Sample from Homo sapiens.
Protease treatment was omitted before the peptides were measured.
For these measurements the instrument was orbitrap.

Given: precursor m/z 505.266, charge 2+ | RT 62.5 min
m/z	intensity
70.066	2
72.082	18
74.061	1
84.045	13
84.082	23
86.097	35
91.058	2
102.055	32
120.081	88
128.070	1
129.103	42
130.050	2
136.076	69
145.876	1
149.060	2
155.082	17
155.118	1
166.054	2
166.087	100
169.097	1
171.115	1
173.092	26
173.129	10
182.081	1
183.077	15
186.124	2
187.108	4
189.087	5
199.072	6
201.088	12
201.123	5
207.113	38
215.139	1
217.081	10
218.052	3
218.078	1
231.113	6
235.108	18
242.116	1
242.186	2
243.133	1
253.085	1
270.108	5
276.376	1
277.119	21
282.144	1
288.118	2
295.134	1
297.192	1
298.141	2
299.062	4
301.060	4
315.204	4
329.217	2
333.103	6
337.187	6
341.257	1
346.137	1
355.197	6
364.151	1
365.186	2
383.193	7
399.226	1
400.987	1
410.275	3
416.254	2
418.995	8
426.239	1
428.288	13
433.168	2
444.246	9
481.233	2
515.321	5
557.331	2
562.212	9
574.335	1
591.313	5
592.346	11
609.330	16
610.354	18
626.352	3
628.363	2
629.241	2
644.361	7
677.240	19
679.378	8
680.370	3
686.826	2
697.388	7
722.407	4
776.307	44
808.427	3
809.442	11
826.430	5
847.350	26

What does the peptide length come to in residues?
It has 9 residues.

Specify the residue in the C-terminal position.
Phenylalanine [F].

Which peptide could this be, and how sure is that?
{"EASLKVSEF": "99%"}

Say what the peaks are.
Imm-V	72.082
Imm-E-H2O	84.045
Imm-K-NH3	84.082
Imm-L/I	86.097
a1	102.055
Imm-F	120.081
y1	166.087
int VS-H2O	169.097
a2	173.092
int SL-CO	173.129
b2-H2O	183.077
int VS	187.108
int SE-CO	189.087
int SE-H2O	199.072
b2	201.088
int SL	201.123
int SE	217.081
int LK	242.186
b3-H2O	270.108
y2-H2O	277.119
b3	288.118
y2	295.134
int KVS-H2O	297.192
int KVS	315.204
int SLK	329.217
int LKV	341.257
y3-H2O	364.151
b4-H2O	383.193
int SLKV	428.288
int KVSE	444.246
y4	481.233
y5-H2O	591.313
y5	609.330
b6-H2O	610.354
b6	628.363
b7-H2O	697.388
y6	722.407
y7	809.442
b8-H2O	826.430

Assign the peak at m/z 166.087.
The annotation at m/z 166.087 is y1, which stands for the last residue (F), charge 1+.